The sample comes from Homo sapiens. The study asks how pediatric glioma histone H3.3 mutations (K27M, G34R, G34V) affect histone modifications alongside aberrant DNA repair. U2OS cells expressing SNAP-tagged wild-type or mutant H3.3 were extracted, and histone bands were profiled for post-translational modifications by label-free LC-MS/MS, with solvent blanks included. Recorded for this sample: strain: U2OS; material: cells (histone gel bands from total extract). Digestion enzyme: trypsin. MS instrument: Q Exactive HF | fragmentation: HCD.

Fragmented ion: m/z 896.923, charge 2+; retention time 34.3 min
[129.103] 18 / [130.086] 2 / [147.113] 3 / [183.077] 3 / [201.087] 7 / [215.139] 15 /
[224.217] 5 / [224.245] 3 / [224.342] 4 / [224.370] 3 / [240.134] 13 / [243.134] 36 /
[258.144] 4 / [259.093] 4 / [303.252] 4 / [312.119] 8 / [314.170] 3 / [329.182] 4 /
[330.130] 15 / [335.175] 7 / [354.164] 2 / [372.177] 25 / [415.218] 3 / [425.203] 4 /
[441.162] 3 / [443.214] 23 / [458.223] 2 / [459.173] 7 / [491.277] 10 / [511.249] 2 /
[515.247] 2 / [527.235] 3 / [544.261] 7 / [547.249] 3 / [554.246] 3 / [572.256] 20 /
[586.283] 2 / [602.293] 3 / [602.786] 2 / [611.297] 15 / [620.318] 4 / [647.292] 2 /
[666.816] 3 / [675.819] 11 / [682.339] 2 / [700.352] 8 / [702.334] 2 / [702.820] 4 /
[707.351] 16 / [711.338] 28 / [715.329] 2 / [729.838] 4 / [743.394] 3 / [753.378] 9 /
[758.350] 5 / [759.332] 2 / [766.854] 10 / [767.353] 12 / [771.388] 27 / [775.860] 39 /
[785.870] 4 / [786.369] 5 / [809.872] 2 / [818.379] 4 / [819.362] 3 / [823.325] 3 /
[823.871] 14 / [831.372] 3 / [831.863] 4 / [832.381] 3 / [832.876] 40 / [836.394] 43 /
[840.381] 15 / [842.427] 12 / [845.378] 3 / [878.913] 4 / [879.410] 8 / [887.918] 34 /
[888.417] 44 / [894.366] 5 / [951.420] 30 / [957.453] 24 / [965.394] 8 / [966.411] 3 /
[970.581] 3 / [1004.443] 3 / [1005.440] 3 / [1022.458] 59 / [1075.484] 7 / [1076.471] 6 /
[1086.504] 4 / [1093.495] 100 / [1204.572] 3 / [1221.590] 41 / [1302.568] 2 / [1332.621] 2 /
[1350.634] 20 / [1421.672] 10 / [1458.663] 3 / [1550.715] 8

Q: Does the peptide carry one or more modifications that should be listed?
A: No, there is none to report.

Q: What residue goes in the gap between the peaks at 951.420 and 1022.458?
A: Gap 71.038: alanine (A), residue mass 71.037.

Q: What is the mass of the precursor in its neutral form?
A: Take the m/z, subtract 1.00728, multiply what remains by 2, and you get 1791.831 Da.

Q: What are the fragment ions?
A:
- y(10), 1093.495
- y(9), 1022.458
- precursor-NH3^2, 888.417
- y(7), 836.394
- y(11), 1221.590
- y(14)^2, 775.860
- b(2), 243.134
- precursor-H2O^2, 887.918
- y(8), 951.420
- y(13)^2, 711.338
- b(7), 771.388
- b(3), 372.177
- b(9), 957.453
- b(4), 443.214
- y(12), 1350.634
- b(5), 572.256
- y(1)-H2O, 129.103
- y(6), 707.351
- a(2), 215.139
- y(11)^2, 611.297
- internal-EEA, 330.130
- y(15)^2, 840.381
- b(15)^2, 823.871
- internal-EK-H2O, 240.134
- y(14)-NH3^2, 767.353
- b(8), 842.427
- y(12)^2, 675.819
- y(4), 491.277
- y(14)-H2O^2, 766.854
- y(13), 1421.672
- b(7)-H2O, 753.378
- y(14), 1550.715
- b(6), 700.352
- internal-EEA-H2O, 312.119
- internal-EA, 201.087
- y(3), 335.175
- a(5), 544.261
- y(10)-H2O, 1075.484
- internal-EEAE, 459.173
- y(10)-NH3, 1076.471
- b(14)^2, 758.350
- y(7)-H2O, 818.379
- internal-AEK, 329.182
- y(5), 620.318
- internal-EK, 258.144
- b(13)^2, 729.838
- b(10), 1086.504
- internal-EE, 259.093
- y(13)-NH3^2, 702.820
- y(15)-NH3^2, 831.863
- b(4)-H2O, 425.203
- b(5)-H2O, 554.246
- y(7)-NH3, 819.362
- y(11)-NH3, 1204.572
- b(13), 1458.663
- y(15)-H2O^2, 831.372
- y(9)-NH3, 1005.440
- y(12)-H2O^2, 666.816
- y(1), 147.113
- y(10)^2, 547.249
- a(7), 743.394
- internal-EA-H2O, 183.077
- y(9)-H2O, 1004.443
- a(4), 415.218
- y(11)-H2O^2, 602.293
- b(12), 1302.568
- y(12)-H2O, 1332.621
- internal-EAEK, 458.223
- y(13)-H2O^2, 702.334
- b(3)-H2O, 354.164
- y(1)-NH3, 130.086
- b(6)-H2O, 682.339
- y(11)-NH3^2, 602.786

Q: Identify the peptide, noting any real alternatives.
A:
1. LEEAEKAADESERGMK (99%)

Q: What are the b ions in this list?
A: b2, b3, b4, b5, b6, b7, b8, b9, b10, b12, b13, b14 and b15.

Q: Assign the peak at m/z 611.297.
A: m/z 611.297 is labelled y(11)^2, which refers to the last 11 residues (KAADESERGMK), charge 2+.

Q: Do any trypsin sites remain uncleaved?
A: Yes, 2: after K6 and R13.

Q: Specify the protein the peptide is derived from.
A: Tropomyosin beta chain (TPM2, P07951), residues 113 to 128 (other genes whose proteins hold it: 3).